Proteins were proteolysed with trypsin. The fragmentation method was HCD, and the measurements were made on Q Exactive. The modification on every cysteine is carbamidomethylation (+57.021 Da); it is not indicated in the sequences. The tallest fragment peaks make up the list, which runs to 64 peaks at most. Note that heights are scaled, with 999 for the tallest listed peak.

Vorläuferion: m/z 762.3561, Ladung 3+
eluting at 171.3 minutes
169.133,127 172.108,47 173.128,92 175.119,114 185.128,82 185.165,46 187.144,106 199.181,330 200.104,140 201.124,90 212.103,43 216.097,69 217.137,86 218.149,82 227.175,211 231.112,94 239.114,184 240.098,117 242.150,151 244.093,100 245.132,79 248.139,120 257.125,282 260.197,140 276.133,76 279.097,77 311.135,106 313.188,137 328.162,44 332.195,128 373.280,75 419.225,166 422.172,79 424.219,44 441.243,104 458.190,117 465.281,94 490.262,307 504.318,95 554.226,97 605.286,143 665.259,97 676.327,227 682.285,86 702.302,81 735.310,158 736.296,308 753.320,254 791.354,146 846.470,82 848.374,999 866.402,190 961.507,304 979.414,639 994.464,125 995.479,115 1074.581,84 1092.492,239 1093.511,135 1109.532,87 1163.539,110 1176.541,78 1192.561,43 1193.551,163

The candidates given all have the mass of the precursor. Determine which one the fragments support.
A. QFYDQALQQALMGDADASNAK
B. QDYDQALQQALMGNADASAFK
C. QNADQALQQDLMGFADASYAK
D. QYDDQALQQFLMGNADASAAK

Answer: A
Matched ions (b and y): 18 for A, 1 for B, 1 for C and 1 for D.

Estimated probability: 0.99
Annotated peaks: 218.149 y2, 332.195 y3, 419.225 y4, 490.262 y5, 605.286 y6, 676.327 y7, 791.354 y8, 848.374 y9, 979.414 y10, 1092.492 y11, 1163.539 y12, 276.133 b2, 554.226 b4, 682.285 b5, 753.320 b6, 866.402 b7, 994.464 b8, 1193.551 b10, 201.124 y2-NH3, 422.172 b3-NH3, 665.259 b5-NH3, 735.310 b6-H2O, 736.296 b6-NH3, 1176.541 b10-NH3, 248.139 a2, 172.108 int(QA-CO), 185.128 int(AL), 200.104 int(QA), 216.097 int(DQ-CO), 217.137 int(LM-CO), 242.150 int(LQ), 244.093 int(DQ), 245.132 int(LM), 257.125 int(QQ), 279.097 int(YD), 313.188 int(QAL), 328.162 int(QQA), 441.243 int(QALQ)